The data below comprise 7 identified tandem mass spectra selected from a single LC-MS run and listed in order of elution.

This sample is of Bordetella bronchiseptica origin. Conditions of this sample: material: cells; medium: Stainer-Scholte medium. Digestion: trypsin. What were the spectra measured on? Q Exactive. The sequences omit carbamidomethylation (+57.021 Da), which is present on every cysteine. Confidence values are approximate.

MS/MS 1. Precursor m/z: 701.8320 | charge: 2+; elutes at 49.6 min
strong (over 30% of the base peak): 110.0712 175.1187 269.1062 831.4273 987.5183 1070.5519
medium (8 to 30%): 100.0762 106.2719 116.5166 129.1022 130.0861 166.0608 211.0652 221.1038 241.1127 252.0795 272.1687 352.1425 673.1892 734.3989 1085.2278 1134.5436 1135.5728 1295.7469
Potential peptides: {"MHM[Oxidation]GVTAENVAAR": 0.90}
Calculated monoisotopic mass: 1401.6493 Da
Annotated peaks:
mz,ion
269.1062,b2
110.0712,imm(H)
1070.5519,y11-CH4SO
987.5183,y10
831.4273,y8
175.1187,y1
241.1127,a2
352.1425,b3-CH4SO
1134.5436,y11

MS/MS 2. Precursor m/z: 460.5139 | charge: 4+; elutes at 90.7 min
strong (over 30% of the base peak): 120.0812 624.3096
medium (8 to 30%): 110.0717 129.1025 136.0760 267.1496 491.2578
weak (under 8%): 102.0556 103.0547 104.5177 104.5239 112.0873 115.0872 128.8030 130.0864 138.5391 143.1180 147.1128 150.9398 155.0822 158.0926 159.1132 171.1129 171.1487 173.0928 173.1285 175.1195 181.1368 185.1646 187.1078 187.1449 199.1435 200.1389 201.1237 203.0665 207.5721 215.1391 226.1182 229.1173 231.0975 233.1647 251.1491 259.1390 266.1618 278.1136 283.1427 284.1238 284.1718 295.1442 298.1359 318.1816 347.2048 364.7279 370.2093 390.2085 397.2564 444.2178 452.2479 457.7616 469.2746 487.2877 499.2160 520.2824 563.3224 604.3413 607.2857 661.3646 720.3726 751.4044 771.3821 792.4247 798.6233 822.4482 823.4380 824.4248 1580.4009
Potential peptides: {"KATSVIDSVADKNIIHK": 0.90}
Calculated monoisotopic mass: 1838.0262 Da
Annotated peaks:
mz,ion
110.0717,imm(H)
129.1025,y1-H2O
487.2877,b5
284.1718,y2
469.2746,b5-H2O
147.1128,y1
130.0864,y1-NH3
370.2093,b4-H2O
200.1389,b2
266.1618,y2-H2O
397.2564,y3

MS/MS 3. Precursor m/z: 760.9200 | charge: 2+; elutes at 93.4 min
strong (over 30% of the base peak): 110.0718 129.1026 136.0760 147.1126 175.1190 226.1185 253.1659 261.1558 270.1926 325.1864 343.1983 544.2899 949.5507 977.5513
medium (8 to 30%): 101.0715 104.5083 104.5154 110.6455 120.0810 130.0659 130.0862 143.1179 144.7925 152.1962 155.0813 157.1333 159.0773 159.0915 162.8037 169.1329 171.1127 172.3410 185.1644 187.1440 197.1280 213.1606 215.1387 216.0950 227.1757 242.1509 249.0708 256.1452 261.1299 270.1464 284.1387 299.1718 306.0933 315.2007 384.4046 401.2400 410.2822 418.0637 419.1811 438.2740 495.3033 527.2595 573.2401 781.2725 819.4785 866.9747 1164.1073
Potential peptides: {"IRPGAPVQASPWNK": 0.90}
Calculated monoisotopic mass: 1519.8259 Da
Annotated peaks:
mz,ion
129.1026,y1-H2O
261.1558,y2
544.2899,y4
253.1659,b2-NH3
147.1126,y1
977.5513,b10
226.1185,PGA internal
270.1926,b2
325.1864,PVQ internal
949.5507,a10
495.3033,b5
130.0862,y1-NH3
101.0715,imm(Q)
527.2595,y4-NH3
819.4785,b8
159.0915,imm(W)
299.1718,VQA internal
401.2400,b8-H2O++

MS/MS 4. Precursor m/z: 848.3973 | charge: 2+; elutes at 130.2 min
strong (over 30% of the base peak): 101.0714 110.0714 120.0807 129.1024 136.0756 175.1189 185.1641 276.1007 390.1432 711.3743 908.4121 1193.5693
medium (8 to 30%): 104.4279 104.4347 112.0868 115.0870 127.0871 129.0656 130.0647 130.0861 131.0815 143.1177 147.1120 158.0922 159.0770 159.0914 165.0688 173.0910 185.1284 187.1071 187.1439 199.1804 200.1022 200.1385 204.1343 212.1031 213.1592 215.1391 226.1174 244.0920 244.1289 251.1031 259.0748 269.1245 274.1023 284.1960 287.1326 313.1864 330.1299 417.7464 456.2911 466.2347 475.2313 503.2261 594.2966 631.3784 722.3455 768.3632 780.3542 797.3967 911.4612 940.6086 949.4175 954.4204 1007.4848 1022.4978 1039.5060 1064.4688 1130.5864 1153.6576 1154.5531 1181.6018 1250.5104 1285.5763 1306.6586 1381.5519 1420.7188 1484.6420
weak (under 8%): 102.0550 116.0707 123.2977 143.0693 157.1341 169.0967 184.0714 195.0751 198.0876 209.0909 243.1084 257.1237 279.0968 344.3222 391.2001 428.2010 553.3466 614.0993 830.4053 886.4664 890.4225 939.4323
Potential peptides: {"M[Oxidation]QNIWVQADQQYR": 0.99}
Calculated monoisotopic mass: 1694.7835 Da
Annotated peaks:
mz,ion
175.1189,y1
136.0756,imm(Y)
1193.5693,y9
276.1007,b2
908.4121,y7
101.0714,imm(Q)
390.1432,b3
1007.4848,y8
503.2261,b4
159.0914,imm(W)
594.2966,y4
158.0922,y1-NH3
259.0748,b2-NH3
475.2313,a4
212.1031,b2-CH4SO
112.0868,imm(R-NH3)
1306.6586,y10
780.3542,y6
466.2347,y3
890.4225,y7-H2O
Another precursor seems to contribute: VLAQMDQGGSTSYALR/2 at m/z 848.92, with b2 213.1592, b3 284.1960, y9 911.4612, y10 1039.5060, y12 1285.5763

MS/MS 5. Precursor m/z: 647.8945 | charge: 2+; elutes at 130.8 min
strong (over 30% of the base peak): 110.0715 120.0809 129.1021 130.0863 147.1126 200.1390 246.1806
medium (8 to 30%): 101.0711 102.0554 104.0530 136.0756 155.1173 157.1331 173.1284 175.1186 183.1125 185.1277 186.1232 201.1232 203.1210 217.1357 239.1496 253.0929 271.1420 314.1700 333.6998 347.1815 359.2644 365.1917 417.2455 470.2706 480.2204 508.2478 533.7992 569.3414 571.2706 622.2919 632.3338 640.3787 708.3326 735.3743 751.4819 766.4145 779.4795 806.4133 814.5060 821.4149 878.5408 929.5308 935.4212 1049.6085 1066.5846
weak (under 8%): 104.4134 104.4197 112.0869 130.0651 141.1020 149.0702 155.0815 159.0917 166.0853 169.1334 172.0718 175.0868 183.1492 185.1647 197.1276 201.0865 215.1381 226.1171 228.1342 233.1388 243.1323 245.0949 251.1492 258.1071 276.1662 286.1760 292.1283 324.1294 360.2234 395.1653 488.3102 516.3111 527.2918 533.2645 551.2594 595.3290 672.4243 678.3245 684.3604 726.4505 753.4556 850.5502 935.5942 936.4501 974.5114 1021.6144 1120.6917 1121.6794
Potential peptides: {"VRVDVPIVGNVK": 0.99}
Calculated monoisotopic mass: 1293.7769 Da
Annotated peaks:
mz,ion
147.1126,y1
129.1021,y1-H2O
130.0863,y1-NH3
246.1806,y2
470.2706,b4
1049.6085,b10
779.4795,b7
569.3414,b5
417.2455,y4
239.1496,b2-NH3
271.1420,VGN internal
751.4819,a7
314.1700,VDV internal
878.5408,b8
333.6998,b6++
516.3111,y5
850.5502,a8
1021.6144,a10
726.4505,y7
112.0869,imm(R-NH3)
360.2234,y3
Another precursor seems to contribute: NLHDAALAELVK/2 at m/z 647.36, with b2 228.1342, y3 359.2644, b3 365.1917, b4 480.2204, y4 488.3102, b5 551.2594, b6 622.2919, y6 672.4243, b7 735.3743, b8 806.4133, y8 814.5060, y9 929.5308, y10 1066.5846

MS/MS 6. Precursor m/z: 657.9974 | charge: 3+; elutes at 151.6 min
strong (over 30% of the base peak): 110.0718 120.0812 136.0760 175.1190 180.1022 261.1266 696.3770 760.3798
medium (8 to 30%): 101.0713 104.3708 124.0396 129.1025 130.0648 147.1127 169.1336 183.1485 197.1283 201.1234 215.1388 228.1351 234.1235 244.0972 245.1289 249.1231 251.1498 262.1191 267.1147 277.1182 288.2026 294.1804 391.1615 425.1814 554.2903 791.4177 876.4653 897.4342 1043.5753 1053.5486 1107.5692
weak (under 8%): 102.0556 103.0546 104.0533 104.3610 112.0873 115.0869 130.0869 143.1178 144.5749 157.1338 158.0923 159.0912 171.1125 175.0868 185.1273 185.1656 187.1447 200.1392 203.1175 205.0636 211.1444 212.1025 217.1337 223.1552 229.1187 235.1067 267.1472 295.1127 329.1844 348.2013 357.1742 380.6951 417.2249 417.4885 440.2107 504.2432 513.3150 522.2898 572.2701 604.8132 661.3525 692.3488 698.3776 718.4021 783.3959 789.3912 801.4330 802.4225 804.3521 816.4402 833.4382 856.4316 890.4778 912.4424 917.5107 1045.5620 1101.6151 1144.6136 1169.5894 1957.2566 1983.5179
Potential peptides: {"IM[Oxidation]FENLTPLHPNQVM[Oxidation]R": 0.90}
Calculated monoisotopic mass: 1970.9706 Da
Annotated peaks:
mz,ion
120.0812,imm(F)
110.0718,imm(H)
696.3770,y6-CH4SO
261.1266,b2
760.3798,y6
175.1190,y1
1043.5753,y9-CH4SO
197.1283,b2-CH4SO
1107.5692,y9
391.1615,FEN internal
554.2903,y9++
897.4342,y7
101.0713,imm(Q)
522.2898,y9-CH4SO++
856.4316,y14++
102.0556,imm(E)
604.8132,y10++
158.0923,y1-NH3
104.0533,imm(M)
833.4382,y7-CH4SO
1144.6136,y10-CH4SO
348.2013,PLH internal
357.1742,ENL internal
329.1844,NLT internal
504.2432,FENL internal
661.3525,y11++
380.6951,y6++
112.0873,imm(R-NH3)

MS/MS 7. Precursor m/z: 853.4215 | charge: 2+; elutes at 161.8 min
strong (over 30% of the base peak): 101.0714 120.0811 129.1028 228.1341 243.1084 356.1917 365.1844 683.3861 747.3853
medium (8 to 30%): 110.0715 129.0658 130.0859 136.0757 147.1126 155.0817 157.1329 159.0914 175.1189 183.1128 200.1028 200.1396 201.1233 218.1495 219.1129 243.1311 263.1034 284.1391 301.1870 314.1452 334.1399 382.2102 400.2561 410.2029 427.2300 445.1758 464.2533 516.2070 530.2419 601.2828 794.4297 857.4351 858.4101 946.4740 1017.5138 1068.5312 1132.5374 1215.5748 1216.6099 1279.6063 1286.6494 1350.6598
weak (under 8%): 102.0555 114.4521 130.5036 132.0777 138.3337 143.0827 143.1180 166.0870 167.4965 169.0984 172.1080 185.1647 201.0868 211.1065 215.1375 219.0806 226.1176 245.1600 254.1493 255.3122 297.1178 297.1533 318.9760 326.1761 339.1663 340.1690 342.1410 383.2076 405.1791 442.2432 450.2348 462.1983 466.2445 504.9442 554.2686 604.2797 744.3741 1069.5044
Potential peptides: {"INQAFDAAQPWVM[Oxidation]AK": 0.99}
Calculated monoisotopic mass: 1704.8294 Da
Annotated peaks:
mz,ion
747.3853,y6
683.3861,y6-CH4SO
101.0714,imm(Q)
365.1844,y3
228.1341,b2
129.1028,y1-H2O
356.1917,b3
120.0811,imm(F)
314.1452,NQA internal
301.1870,y3-CH4SO
464.2533,y4
1279.6063,y11
858.4101,y7-NH3
946.4740,y8
1132.5374,y10
1286.6494,y12-CH4SO
159.0914,imm(W)
1350.6598,y12
218.1495,y2
130.0859,y1-NH3
400.2561,y4-CH4SO
201.1233,y2-NH3
200.1396,a2
147.1126,y1
601.2828,PWVM[Oxidation]A internal
427.2300,b4
410.2029,b4-NH3
1017.5138,y9
530.2419,PWVM[Oxidation] internal
334.1399,AFD internal
405.1791,AFDA internal
383.2076,PWV internal
211.1065,b2-NH3
297.1533,AQP internal
462.1983,QAFD internal
339.1663,b3-NH3